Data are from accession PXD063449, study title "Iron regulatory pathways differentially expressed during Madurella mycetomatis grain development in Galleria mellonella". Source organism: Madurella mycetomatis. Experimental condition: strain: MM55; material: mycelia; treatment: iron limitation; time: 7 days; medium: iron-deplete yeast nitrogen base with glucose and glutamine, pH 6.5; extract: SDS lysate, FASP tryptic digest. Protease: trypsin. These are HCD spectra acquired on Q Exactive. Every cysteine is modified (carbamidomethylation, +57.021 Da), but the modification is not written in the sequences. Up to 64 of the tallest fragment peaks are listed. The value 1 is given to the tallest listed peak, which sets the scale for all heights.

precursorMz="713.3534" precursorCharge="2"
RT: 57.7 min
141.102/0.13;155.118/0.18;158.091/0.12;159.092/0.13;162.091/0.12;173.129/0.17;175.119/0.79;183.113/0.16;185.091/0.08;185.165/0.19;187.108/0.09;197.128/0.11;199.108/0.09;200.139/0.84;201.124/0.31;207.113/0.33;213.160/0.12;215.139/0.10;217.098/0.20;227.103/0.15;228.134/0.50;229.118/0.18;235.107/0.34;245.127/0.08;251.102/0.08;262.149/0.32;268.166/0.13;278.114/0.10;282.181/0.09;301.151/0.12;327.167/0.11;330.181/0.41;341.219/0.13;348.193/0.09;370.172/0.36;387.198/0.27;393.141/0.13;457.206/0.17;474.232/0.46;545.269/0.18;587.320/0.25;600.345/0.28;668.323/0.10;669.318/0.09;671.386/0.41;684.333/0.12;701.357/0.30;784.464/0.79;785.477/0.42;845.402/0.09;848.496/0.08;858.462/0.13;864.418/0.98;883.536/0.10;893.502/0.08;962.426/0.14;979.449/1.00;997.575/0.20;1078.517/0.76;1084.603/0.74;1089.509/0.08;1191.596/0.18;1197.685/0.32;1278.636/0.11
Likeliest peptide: FSIVDYNISPDR - 99%
PTMs: none
Calculated mass: 1424.6936 Da
Explained intensity: 61%
From protein: 2-isopropylmalate synthase (MMYC01_210657, A0A175VP16)
Location: 453-464
Organism: Madurella mycetomatis
Peak labels:
y1+: 175.119
y3+: 387.198
y4+: 474.232
y5+: 587.320
y6+: 701.357
y7+: 864.418
y8+: 979.449
y9+: 1078.517
y10+: 1191.596
y11+: 1278.636
b2+: 235.107
b3+: 348.193
y1-NH3+: 158.091
y3-NH3+: 370.172
y4-NH3+: 457.206
y6-NH3+: 684.333
y8-NH3+: 962.426
b2-H2O+: 217.098
b3-H2O+: 330.181
a2+: 207.113
int SI-CO: 173.129
int SI-H2O: 183.113
int SP: 185.091
int IV-CO: 185.165
int NI-CO: 200.139
int SI: 201.124
int IV: 213.160
int NI: 228.134
int YN: 278.114
int DYN: 393.141